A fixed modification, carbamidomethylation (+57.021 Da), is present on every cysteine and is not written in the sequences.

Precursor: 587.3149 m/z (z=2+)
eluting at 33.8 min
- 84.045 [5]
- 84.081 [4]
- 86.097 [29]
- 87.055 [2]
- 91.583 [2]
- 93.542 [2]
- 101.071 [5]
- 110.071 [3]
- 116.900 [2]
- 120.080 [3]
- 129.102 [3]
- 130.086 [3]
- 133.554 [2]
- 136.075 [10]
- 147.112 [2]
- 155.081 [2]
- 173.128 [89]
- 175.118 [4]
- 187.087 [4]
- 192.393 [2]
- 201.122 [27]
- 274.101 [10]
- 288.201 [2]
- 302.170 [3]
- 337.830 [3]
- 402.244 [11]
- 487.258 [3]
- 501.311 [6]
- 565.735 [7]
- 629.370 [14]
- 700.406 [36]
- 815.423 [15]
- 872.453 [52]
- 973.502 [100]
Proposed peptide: SITGDAQVNIR
ID confidence: 99%
PTMs: none | Precursor mass error: +0.3 ppm | Matched intensity: 88% | Cleavages seen: 9 of 10 | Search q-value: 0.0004 | Organism: Paramecium tetraurelia
What each peak is: 84.045 immonium Q-NH3, 86.097 immonium L/I, 87.055 immonium N, 101.071 immonium Q, 173.128 a2, 175.118 y1, 201.122 b2, 274.101 int(TGD), 288.201 y2, 302.170 b3, 402.244 y3, 487.258 y9^2+, 501.311 y4, 629.370 y5, 700.406 y6, 815.423 y7, 872.453 y8, 973.502 y9

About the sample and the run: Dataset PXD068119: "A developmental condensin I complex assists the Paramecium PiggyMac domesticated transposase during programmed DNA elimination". The sample under study is from Paramecium tetraurelia. The study asks how the Paramecium PiggyMac (Pgm) domesticated transposase and its PgmL partners are targeted during programmed DNA elimination. Proximity labelling proteomes of Pgm and PgmL4a revealed condensin I subunits, and immunoprecipitations of a developmental condensin tested its physical links to the cleavage machinery. Digestion enzyme: trypsin. Spectra from timsTOF Pro 2.